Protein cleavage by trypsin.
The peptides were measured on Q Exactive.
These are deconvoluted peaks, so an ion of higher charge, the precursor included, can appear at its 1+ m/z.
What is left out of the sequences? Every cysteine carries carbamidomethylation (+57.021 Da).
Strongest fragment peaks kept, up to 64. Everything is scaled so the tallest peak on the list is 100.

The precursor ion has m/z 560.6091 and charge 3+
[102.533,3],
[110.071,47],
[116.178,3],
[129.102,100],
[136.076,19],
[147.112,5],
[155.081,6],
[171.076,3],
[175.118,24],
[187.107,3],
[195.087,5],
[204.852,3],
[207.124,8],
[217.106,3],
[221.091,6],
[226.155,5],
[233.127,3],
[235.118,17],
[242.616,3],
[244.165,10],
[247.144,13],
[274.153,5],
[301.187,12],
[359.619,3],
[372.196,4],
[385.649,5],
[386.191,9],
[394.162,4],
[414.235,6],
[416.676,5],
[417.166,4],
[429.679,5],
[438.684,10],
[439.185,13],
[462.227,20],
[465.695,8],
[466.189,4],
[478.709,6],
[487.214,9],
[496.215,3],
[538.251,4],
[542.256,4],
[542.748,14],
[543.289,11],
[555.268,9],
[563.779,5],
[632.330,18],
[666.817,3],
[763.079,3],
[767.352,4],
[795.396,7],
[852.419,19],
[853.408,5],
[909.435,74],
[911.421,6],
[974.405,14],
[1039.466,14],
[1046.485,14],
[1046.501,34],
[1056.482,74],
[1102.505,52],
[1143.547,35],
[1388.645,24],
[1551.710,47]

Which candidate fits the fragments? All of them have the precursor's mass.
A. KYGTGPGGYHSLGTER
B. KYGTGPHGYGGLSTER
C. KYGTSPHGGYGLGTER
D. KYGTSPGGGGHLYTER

It is C, KYGTSPHGGYGLGTER. Totals of matched b and y ions: 4 for A, 4 for B, 11 for C and 5 for D.

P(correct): 99%
Ion assignments: 175.118 is y(1), 462.227 is y(4), 632.330 is y(6), 795.396 is y(7), 852.419 is y(8), 909.435 is y(9), 1046.501 is y(10), 1143.547 is y(11), 1388.645 is y(14), 1551.710 is y(15), 386.191 is b(7)²⁺, 767.352 is y(15)-H2O²⁺, 274.153 is b(2)-H2O, 217.106 is b(4)-NH3²⁺, 195.087 is int HG, 207.124 is int PH-CO, 221.091 is int YG, 235.118 is int PH, 110.071 is H immonium, 136.076 is Y immonium